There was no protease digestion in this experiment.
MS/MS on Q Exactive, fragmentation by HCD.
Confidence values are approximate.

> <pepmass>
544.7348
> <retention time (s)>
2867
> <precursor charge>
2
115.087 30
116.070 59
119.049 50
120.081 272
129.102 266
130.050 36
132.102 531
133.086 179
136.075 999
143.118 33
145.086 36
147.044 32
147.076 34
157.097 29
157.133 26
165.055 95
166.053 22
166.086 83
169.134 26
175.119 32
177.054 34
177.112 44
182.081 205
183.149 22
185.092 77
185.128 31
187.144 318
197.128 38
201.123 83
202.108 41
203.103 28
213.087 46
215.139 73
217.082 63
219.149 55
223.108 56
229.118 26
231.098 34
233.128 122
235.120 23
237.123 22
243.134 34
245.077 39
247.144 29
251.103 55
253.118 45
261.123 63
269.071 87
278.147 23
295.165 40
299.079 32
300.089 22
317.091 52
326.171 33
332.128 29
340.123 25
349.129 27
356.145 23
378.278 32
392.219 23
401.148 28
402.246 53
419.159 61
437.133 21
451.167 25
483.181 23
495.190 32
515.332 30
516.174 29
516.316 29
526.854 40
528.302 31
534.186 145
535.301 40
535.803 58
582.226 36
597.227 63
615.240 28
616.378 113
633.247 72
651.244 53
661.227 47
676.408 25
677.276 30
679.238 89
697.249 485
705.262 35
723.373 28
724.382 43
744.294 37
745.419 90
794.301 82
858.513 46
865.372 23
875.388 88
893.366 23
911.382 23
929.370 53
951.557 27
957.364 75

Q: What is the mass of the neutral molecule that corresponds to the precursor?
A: Computed: 1087.455 Da. Method: (m/z − 1.00728) × 2.

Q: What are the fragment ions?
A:
132.102: y1
136.075: imm(Y)
233.128: a2
261.123: b2
295.165: y2
332.128: internal-PSM(ox)
392.219: y3
419.159: internal-PSM(ox)S
437.133: internal-SM(ox)SD
495.190: b4
534.186: internal-PSM(ox)SD
582.226: b5
633.247: b6-CH4SO
679.238: b6-H2O
697.249: b6
794.301: b7
893.366: b8-CH4SO
929.370: a8
957.364: b8

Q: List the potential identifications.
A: YPSM(ox)SDPYL, probability 99%